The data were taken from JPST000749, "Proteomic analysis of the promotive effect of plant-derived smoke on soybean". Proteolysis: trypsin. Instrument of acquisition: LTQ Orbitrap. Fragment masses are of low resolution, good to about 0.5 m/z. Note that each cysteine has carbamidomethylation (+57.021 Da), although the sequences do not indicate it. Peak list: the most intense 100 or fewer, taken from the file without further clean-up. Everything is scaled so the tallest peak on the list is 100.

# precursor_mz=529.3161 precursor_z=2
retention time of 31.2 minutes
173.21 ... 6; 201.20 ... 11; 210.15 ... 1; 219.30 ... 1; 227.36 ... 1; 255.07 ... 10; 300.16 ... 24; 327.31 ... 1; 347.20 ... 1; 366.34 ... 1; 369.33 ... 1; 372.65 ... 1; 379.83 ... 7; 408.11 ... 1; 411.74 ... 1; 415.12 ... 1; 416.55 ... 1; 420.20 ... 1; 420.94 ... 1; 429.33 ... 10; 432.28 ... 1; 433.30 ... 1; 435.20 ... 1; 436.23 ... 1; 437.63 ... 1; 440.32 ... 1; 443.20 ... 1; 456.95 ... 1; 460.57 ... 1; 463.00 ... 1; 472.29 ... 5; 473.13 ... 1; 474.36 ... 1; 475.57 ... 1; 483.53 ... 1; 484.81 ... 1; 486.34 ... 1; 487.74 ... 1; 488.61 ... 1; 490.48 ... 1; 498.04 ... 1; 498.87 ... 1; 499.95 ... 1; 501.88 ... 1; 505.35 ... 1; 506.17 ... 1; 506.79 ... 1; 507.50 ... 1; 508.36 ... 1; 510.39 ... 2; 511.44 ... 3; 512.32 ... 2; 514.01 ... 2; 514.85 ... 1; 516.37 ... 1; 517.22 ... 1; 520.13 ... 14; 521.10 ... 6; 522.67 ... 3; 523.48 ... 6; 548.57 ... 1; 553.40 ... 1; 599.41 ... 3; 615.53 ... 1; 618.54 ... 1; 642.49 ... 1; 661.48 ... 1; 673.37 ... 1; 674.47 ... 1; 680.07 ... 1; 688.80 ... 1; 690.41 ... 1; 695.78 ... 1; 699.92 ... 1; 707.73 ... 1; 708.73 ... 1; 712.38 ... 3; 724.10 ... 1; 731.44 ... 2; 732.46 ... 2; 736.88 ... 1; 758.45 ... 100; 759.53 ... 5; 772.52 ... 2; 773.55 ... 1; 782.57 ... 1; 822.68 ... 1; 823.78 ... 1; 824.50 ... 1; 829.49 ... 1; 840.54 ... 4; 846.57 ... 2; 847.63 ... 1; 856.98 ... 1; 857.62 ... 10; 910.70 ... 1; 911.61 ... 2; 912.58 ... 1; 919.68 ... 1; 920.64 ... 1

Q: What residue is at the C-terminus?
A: Lysine, K.

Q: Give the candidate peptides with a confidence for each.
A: SLVPLSQVSK
Match probability: 99%

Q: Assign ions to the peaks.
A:
173.21,a2
201.20,b2
300.16,b3
379.83,y7 2+
429.33,y8 2+
520.13,precursor-H2O 2+
758.45,y7
759.53,y7 isotope
840.54,y8-NH3
857.62,y8